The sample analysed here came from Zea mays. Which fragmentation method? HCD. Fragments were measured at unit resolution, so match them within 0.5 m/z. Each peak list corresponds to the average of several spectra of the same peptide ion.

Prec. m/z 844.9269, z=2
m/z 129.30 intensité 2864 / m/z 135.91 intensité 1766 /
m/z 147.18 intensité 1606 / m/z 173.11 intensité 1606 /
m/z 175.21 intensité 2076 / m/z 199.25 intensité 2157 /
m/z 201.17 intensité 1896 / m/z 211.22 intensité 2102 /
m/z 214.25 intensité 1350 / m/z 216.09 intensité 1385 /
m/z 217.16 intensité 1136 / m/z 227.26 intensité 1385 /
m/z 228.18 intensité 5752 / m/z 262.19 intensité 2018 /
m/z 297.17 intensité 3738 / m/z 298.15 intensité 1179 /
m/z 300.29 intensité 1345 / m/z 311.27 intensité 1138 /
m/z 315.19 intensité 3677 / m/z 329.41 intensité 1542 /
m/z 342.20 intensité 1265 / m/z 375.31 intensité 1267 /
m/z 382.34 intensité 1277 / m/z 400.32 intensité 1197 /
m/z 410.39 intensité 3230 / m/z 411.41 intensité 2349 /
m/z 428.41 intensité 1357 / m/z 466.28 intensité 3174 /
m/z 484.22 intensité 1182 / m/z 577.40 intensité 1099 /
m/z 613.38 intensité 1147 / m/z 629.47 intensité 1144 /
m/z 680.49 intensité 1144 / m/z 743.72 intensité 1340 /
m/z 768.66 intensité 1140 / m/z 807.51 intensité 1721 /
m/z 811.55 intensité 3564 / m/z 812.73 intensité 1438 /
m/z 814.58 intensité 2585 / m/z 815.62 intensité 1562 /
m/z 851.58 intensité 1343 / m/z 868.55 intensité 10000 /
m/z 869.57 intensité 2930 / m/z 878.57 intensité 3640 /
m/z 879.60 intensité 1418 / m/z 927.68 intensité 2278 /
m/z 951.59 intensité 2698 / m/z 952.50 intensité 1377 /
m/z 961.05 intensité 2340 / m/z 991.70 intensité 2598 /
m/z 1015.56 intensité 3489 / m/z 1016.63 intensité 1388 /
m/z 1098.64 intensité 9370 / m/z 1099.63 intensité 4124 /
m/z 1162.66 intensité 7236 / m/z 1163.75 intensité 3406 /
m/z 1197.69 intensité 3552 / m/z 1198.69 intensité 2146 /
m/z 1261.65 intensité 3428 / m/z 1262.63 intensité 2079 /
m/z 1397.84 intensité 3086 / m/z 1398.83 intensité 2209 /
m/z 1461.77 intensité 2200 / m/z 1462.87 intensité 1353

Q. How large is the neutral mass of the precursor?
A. Neutral mass: 1687.839 Da; formula: (m/z − 1.00728) × 2.

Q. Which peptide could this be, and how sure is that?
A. VQSLVFM[Oxidation]GPTFYQR (prob. 99%)

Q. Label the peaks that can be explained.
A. 175.21 -> y1, 211.22 -> b2-NH3, 228.18 -> b2, 297.17 -> b3-H2O, 315.19 -> b3, 400.32 -> a4, 410.39 -> b4-H2O, 428.41 -> b4, 466.28 -> y3, 613.38 -> y4, 811.55 -> y6, 812.73 -> y6 13C, 868.55 -> y7, 869.57 -> y7 13C, 878.57 -> b8, 879.60 -> b8 13C, 1015.56 -> y8, 1016.63 -> y8 13C, 1162.66 -> y9, 1163.75 -> y9 13C, 1261.65 -> y10, 1262.63 -> y10 13C, 1461.77 -> y12, 1462.87 -> y12 13C

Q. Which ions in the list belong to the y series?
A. y1, y3, y4, y6, y7, y8, y9, y10 and y12.

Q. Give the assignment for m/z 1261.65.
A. m/z 1261.65, ion y10, the last 10 residues (VFMGPTFYQR), charge 1+.

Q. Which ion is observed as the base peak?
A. Ion y7 is the peak at m/z 868.55: the last 7 residues (GPTFYQR), charge 1+.